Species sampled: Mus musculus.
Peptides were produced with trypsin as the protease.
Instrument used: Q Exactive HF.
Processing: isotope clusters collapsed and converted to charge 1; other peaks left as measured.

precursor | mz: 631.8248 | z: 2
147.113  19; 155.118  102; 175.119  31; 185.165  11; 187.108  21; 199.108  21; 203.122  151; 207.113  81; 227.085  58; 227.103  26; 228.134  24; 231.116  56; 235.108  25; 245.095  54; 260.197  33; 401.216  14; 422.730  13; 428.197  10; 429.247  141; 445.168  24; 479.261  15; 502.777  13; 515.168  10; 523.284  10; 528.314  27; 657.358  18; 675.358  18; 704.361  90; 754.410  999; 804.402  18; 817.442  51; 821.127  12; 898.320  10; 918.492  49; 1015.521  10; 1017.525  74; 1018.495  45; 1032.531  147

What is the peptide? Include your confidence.
VMNTINQSDIK
Estimated probability: 99%
Also possible: none

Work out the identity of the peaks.
147.113: y1; 203.122: a2; 231.116: b2; 260.197: y2; 428.197: b4-H2O; 445.168: int. NQSD; 704.361: y6; 817.442: y7; 918.492: y8; 1032.531: y9

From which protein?
Pre-mRNA cleavage complex 2 protein Pcf11 (Pcf11, G3X9Z4), residues 319 to 329.